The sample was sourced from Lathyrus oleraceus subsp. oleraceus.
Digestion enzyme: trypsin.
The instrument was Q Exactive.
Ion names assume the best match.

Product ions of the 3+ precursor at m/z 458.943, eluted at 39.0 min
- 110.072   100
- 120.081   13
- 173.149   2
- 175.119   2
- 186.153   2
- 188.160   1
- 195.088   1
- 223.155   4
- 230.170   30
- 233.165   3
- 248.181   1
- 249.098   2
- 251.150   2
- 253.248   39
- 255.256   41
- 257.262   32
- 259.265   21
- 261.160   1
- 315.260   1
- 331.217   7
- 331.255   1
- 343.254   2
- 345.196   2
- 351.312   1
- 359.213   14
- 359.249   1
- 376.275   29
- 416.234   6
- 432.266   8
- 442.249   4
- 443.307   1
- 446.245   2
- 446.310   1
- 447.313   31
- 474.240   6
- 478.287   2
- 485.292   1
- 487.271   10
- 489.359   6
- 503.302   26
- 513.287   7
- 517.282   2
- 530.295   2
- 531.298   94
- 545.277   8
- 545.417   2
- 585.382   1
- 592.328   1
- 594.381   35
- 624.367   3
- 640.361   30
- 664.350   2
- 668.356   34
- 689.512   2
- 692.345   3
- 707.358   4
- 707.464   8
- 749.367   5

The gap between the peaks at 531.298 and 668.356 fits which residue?
It works out to 137.058, which fits histidine (H) (residue mass 137.059).

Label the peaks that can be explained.
110.072 imm(H); 531.298 b3+; 594.381 y3+; 668.356 b4+; 447.313 y2+; 230.170 intact tag; 640.361 a4+; 376.275 y1+; 503.302 a3+; 359.213 b1+; 120.081 imm(F); 707.464 y4+; 432.266 a2+; 513.287 b3-H2O+; 331.217 a1+; 223.155 internal-HL-CO; 442.249 b2-H2O+; 233.165 internal-LF-CO; 251.150 internal-HL; 359.249 y1-NH3+; 261.160 internal-LF

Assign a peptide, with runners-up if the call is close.
#1 [TMT6plex]-ETAHLFAK[TMT6plex] - 99%

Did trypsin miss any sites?
No site was missed.

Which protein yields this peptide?
Short-chain alcohol dehydrogenase (KIW84_012208, A0A9D5BH61, Pisum sativum), residues 30 to 37.

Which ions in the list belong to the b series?
b1, b3 and b4.

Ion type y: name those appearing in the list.
y1, y2, y3 and y4.